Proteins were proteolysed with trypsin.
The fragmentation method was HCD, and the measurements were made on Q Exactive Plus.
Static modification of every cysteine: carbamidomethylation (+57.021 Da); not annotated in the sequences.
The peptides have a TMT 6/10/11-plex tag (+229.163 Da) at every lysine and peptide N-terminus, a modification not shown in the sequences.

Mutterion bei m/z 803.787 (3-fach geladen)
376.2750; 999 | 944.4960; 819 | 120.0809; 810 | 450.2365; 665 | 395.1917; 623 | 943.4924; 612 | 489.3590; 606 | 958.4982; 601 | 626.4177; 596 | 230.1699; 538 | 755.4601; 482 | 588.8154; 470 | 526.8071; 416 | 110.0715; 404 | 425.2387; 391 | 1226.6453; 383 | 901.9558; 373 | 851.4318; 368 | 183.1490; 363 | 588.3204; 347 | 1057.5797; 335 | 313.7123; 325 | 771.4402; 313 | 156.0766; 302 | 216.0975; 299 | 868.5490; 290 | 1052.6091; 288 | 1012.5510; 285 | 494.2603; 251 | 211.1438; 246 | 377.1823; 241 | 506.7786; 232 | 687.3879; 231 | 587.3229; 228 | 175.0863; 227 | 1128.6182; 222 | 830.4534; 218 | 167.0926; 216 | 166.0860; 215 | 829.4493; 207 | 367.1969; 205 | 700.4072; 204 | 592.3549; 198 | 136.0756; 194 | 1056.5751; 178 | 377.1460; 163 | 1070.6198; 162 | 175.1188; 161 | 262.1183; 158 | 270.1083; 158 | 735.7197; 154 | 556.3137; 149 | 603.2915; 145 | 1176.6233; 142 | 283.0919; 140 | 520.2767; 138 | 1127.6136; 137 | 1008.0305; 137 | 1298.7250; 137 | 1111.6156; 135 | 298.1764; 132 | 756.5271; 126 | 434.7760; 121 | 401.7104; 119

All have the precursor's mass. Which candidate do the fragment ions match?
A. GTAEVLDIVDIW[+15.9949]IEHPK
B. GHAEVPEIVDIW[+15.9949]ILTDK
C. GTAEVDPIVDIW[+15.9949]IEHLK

Result: C, GTAEVDPIVDIW[+15.9949]IEHLK.

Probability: 0.90
Fragment ions:
immonium H: 110.0715
intact tag: 230.1699
y3++: 313.7123
y1: 376.2750
internal-VDPI: 425.2387
y5++: 434.7760
y2: 489.3590
y6-H2O++: 526.8071
b4: 588.3204
y7++: 592.3549
y3: 626.4177
b5: 687.3879
y4: 755.4601
y5: 868.5490
b8: 1012.5510
y6-H2O: 1052.6091
y6: 1070.6198
b9: 1111.6156
b10: 1226.6453
y8: 1298.7250